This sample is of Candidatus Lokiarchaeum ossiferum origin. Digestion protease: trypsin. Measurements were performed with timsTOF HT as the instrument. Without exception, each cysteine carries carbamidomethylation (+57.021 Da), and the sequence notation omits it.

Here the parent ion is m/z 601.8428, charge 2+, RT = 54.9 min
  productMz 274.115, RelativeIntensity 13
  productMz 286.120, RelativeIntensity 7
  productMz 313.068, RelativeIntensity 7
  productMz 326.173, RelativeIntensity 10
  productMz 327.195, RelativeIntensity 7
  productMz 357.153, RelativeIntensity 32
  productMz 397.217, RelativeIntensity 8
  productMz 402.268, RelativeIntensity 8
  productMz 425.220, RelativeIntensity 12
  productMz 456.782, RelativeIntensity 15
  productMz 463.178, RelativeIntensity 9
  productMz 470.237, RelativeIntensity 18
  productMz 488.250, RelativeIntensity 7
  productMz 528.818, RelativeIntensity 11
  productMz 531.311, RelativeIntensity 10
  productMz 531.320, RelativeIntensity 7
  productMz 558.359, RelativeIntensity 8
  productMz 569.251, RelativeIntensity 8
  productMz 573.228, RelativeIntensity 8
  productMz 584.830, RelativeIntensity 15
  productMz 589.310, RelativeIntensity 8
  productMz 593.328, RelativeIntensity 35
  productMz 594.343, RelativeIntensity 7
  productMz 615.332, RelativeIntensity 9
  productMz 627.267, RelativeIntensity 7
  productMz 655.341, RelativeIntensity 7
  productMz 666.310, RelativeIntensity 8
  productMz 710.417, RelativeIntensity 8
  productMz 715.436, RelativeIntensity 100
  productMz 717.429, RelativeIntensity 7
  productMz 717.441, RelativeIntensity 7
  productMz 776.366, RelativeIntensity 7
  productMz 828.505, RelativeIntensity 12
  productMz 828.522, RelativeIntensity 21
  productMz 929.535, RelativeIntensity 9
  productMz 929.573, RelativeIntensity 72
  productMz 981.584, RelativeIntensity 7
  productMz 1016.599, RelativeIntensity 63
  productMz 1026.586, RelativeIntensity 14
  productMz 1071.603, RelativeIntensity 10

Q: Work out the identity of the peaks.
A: 402.268: y4; 531.311: y5; 715.436: y7; 828.522: y8; 929.573: y9; 1016.599: y10; 274.115: b2; 488.250: b4; 456.782: y9-NH3²⁺; 357.153: b3-H2O; 470.237: b4-H2O; 593.328: p-NH3²⁺

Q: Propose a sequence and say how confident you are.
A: WSTLLAELAAK, probability 0.99